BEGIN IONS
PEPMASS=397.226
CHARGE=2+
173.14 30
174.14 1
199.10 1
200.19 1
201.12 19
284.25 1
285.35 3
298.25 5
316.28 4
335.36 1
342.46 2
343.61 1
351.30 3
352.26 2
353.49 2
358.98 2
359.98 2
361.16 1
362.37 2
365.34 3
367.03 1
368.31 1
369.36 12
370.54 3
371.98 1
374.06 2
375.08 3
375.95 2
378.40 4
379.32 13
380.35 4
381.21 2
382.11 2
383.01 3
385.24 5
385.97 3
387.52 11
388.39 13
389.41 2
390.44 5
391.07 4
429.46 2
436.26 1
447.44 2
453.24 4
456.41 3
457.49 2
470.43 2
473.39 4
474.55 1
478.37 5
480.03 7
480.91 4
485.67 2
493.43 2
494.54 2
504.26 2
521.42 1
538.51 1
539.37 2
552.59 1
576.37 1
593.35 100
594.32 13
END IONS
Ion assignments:
y3	365.34
y4	478.37
y5	593.35
b2	201.12
b3	316.28
b3-18	298.25
a2	173.14
precursor-18(2+)	388.39
y5 iso1	594.32
Shortlist: {"SLDLFAK": "99%"}
PTMs: none; Calculated mass: 792.4382 Da; Explained intensity: 55%; Precursor neutral mass: 792.437 Da

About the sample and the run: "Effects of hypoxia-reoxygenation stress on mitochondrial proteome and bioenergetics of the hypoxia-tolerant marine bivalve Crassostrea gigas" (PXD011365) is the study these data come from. Sample: Magallana gigas. Sample conditions: material: gill mitochondria; extract: phosphoprotein-enriched mitochondrial proteins. Proteolysis: trypsin. Fragments were measured at unit resolution, so match them within 0.5 m/z.